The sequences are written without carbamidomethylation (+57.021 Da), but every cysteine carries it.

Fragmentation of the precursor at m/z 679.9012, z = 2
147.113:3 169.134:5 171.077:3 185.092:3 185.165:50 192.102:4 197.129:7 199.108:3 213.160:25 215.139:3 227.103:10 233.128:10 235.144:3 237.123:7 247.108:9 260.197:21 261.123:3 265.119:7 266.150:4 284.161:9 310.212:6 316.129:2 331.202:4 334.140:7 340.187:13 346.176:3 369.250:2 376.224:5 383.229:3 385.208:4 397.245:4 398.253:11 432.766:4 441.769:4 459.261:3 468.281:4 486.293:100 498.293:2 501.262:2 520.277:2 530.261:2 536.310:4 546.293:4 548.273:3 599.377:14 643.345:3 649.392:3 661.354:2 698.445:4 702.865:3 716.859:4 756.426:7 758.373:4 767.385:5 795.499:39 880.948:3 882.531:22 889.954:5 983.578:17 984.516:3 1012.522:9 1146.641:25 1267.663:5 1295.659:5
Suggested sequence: LVYTSPVIPELK (99%)
Formula: C65H107N13O18
Calculated mass: 1357.7857 Da
Share of listed intensity explained: 80%
Bond coverage: 9 of 11
Protein match: Solute carrier family 2, facilitated glucose transporter member 6 (Slc2a6, Q3UDF0)
Order not shown by the fragments: L1-V2, P9-E10
Ion assignments: 147.113 y1, 169.134 internal PV-CO, 185.092 internal SP, 185.165 a2, 197.129 internal PV, 199.108 internal PE-CO, 213.160 b2, 227.103 internal PE, 237.123 internal YT-CO, 247.108 internal YT-H2O, 260.197 y2, 265.119 internal YT, 266.150 internal SPV-H2O, 284.161 internal SPV, 310.212 internal PVI, 340.187 internal IPE, 376.224 b3, 385.208 internal TSPV, 397.245 internal SPVI, 398.253 y7++, 432.766 y8-H2O++, 441.769 y8++, 459.261 b4-H2O, 468.281 y4-H2O, 486.293 y4, 536.310 internal PVIPE, 546.293 b5-H2O, 599.377 y5, 643.345 b6-H2O, 649.392 internal PVIPEL, 661.354 b6, 698.445 y6, 795.499 y7, 882.531 y8, 983.578 y9, 1146.641 y10

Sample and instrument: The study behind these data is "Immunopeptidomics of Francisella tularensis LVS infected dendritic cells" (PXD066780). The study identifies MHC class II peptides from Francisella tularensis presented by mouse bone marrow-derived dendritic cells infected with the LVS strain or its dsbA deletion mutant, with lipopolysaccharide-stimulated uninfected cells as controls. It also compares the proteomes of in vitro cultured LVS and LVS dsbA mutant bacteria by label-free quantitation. The peptides were measured without protease digestion. Analysis was carried out on Q Exactive.